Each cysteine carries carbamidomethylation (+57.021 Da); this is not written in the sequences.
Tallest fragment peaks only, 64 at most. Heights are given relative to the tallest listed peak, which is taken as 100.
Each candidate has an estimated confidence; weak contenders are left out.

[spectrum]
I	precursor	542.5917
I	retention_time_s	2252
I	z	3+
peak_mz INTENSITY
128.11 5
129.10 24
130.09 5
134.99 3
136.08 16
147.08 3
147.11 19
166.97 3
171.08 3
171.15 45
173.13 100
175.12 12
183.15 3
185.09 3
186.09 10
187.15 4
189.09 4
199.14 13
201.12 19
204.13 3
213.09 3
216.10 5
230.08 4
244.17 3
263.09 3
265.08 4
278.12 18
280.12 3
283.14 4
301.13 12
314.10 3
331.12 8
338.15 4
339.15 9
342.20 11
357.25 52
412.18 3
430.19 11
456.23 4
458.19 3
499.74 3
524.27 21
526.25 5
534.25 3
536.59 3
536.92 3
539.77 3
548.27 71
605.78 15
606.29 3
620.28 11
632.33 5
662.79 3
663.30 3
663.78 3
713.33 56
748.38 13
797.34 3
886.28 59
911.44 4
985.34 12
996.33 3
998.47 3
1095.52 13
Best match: TVTNDPSYKENAMR
Estimated probability: 99%
Molecular formula: C67H108N20O25S | Monoisotopic mass: 1624.7515 Da | Mass error: +1.1 ppm | Share of listed intensity explained: 50% | Cleavages seen: 8 of 13 | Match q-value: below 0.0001 | Taxon: Mus musculus | Neutral mass: 1624.753 Da | Order taken from the database: T1-V2, T3-N4, E10-M13
Ions assigned: y1 (175.12) | y5 (620.28) | y6 (748.38) | y7 (911.44) | y7++ (456.23) | y8 (998.47) | y8++ (499.74) | y9 (1095.52) | y9++ (548.27) | y10++ (605.78) | y12++ (713.33) | b2 (201.12) | a2 (173.13) | prec-H2O+++ (536.59) | prec-NH3+++ (536.92) | int. PS (185.09) | int. NA (186.09) | int. DP (213.09) | int. TN (216.10) | int. ND (230.08) | int. TND (331.12) | int. VTND (430.19) | imm(Y) (136.08)

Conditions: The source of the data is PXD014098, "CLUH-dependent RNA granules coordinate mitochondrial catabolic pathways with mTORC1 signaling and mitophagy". The biological material was derived from Mus musculus. Conditions of this sample: material: primary hepatocytes; genotype: liver-specific Cluh knockout. Digestion was done with trypsin. Note that the data were acquired on Q Exactive with HCD fragmentation.